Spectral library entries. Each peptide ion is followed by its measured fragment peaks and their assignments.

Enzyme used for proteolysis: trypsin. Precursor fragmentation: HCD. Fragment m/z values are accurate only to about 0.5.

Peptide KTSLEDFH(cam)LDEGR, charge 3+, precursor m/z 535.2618
129.1 43
130.1 7
135.0 9
136.1 10
143.1 19
144.1 6
146.1 6
147.1 9
160.0 19
161.0 7
167.1 34
171.1 13
173.1 24
175.1 10 y1+
176.0 13
178.1 100
179.1 11
180.1 7
185.2 7
187.0 7
189.1 8
192.0 9
194.0 7
195.0 8
201.1 9
203.1 6
205.0 10
210.0 50
211.0 8
212.0 14
223.1 14
229.2 26
230.1 12
232.2 18 y2+
234.1 6
239.1 6
244.1 20
246.1 6
262.0 9 y6+++
278.0 7
280.1 7
284.1 8
342.2 7
361.2 30 y3+
392.2 19 y6++
392.8 10
463.1 10
464.0 8
465.8 12 y7++
466.2 9
476.2 18 y4+
477.3 8 y4+ M+1
482.9 17
550.3 8
587.9 8 y9++
589.4 36 y5+
590.3 11 y5+ M+1
644.5 8 y10++
656.4 7 b6-H2O+
783.4 11 y6+
784.4 9
930.5 12 y7+
1174.8 6
1175.6 11
Certainty: 90%

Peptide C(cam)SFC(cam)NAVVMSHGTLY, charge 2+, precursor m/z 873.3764
139.1 26
157.0 27
164.9 35
173.1 100
175.1 21
178.0 24
185.1 22
195.1 23
201.1 87
220.2 64 a2+
225.1 25
230.1 61 b2-H2O+
235.1 20
248.1 70 b2+
275.1 35
282.2 24
295.2 20 y2+
296.2 30
300.1 25
308.2 32
314.2 51
346.1 31
356.1 23
377.2 99 b3-H2O+
383.2 21
395.1 67 b3+
400.2 23
409.2 25
412.2 24
413.2 23
435.2 20 y4-H2O+
455.2 25
462.3 27
478.3 31
496.3 39
512.3 19
514.3 40
533.2 24
555.3 21 b4+
590.3 49 y5+
591.3 26 y5+ M+1
609.4 26
613.3 26
624.2 22
627.4 21
662.3 22
670.4 21
677.3 56 y6+
694.4 27
708.4 22
720.3 19
723.2 43 b6-NH3+
726.5 26 b13++
808.4 48 y7+
809.5 22 y7+ M+1
889.5 20 y8-H2O+
897.5 19
907.5 64 y8+
908.5 31 y8+ M+1
937.6 33
938.6 20
1006.6 33 y9+
1077.7 23 y10+
1485.9 26
Certainty: 99%